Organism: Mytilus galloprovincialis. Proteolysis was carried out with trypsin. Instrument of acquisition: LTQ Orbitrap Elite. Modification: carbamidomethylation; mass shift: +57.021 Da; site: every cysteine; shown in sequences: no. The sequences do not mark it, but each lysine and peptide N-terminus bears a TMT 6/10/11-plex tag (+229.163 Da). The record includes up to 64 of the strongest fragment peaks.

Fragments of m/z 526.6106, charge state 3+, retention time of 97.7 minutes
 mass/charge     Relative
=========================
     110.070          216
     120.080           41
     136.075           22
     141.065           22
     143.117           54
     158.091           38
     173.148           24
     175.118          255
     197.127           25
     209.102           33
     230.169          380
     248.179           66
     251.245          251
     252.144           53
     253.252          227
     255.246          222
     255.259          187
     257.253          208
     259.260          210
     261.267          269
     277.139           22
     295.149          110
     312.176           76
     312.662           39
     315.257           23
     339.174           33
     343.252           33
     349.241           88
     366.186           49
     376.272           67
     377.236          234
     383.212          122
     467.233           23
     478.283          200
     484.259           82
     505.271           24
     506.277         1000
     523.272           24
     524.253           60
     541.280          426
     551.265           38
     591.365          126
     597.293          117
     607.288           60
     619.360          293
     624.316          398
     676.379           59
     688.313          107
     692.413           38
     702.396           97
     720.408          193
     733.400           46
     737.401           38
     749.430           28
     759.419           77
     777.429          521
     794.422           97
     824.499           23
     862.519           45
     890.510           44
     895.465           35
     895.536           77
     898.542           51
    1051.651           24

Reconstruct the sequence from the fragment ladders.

The 3+ precursor at m/z 526.6106 corresponds to a neutral mass of 1576.810 Da.

y ions, from the C-terminus, starting at water plus a proton (19.018):
y1 175.118: +156.100 = R
y2 312.176: +137.058 = H
y3 383.212: +71.036 = A
y4 484.259: +101.047 = T
y5 541.280: +57.021 = G
y6 688.313: +147.033 = M(+15.99)
The gap from the last y ion to the whole peptide (MH+) is 889.50, which corresponds to an unassigned stretch

b fragments, read from the N-terminus, starting with one proton (1.007):
b1 377.236: +376.229 = F with the terminal +229.16
b2 506.277: +129.041 = E
b3 619.360: +113.083 = L/I
b4 720.408: +101.048 = T
b5 777.429: +57.021 = G
b6 890.510: +113.081 = L/I

FEITGIM[+15.9949]GTAHR matches; calculated mass 1576.823 Da. The steps do not tell L from I, so the letters chosen there are not shown by the ladders.

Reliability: 0.99
What each peak is:
110.070,imm H
120.080,imm F
158.091,y1-NH3
175.118,y1
209.102,internal AH
230.169,tag ion
295.149,y2-NH3
312.176,y2
349.241,a1
366.186,y3-NH3
377.236,b1
383.212,y3
467.233,y4-NH3
478.283,a2
484.259,y4
506.277,b2
523.272,y5-H2O
524.253,y5-NH3
541.280,y5
591.365,a3
619.360,b3
624.316,y6-CH4SO
688.313,y6
692.413,a4
702.396,b4-H2O
720.408,b4
737.401,y7-CH4SO
749.430,a5
759.419,b5-H2O
777.429,b5
794.422,y8-CH4SO
862.519,a6
890.510,b6
895.465,y9-CH4SO